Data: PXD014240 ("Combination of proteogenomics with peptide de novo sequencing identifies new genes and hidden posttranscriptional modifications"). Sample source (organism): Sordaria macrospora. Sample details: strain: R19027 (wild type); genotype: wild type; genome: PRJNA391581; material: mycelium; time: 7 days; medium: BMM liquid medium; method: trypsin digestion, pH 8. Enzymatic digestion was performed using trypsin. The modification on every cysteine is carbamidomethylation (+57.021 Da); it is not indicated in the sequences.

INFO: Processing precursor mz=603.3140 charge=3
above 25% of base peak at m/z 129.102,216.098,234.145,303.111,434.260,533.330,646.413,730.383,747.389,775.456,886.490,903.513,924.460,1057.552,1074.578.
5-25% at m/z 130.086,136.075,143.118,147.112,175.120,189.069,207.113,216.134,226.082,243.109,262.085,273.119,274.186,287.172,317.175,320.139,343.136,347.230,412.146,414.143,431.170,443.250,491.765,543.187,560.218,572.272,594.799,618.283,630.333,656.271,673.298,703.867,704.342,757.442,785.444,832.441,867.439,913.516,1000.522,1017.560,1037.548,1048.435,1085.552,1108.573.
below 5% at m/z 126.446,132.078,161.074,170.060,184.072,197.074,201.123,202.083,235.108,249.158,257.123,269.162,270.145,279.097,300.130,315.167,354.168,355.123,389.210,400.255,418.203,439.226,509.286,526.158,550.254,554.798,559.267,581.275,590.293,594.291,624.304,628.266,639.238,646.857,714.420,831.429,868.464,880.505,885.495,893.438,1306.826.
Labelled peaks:
  147.112 y1 +K
  400.255 y4 +GPV
  714.420 y8
  785.444 y9 +A
  630.333 y14^2
  703.867 y15^2 +F
  747.389 y16^2 +S
  832.441 y18^2 +GI
  202.083 b3 +GSG
  315.167 b4 +I
  129.102 y1-H2O
  130.086 y1-NH3
  867.439 y19-NH3^2
  184.072 b3-H2O
  618.283 b7-H2O
  287.172 a4
ID: GSGISFSSGDKASGGIGPVK
Confidence in the match: 0.90
Could also be: none found
Modified residues: none; Molecular formula: C77H126N22O28; Calculated mass: 1806.9112 Da; Share of listed intensity explained: 14%; Bond coverage: 9 of 19; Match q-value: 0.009; From protein: RHO1 protein (SMACR_08281, A0A8S8ZMJ0); Protein's organism: Sordaria macrospora; Precursor neutral mass: 1806.920 Da
Probable second peptide in the scan: MGNQELVSLSK (2+), giving b2 189.069, y2 234.145, b3 303.111, y3 347.230, b4 431.170, y4 434.260, y5 533.330, b5 560.218, y6 646.413, b6 673.298, y7 775.456, y8 903.513, y9 1017.560, y10 1074.578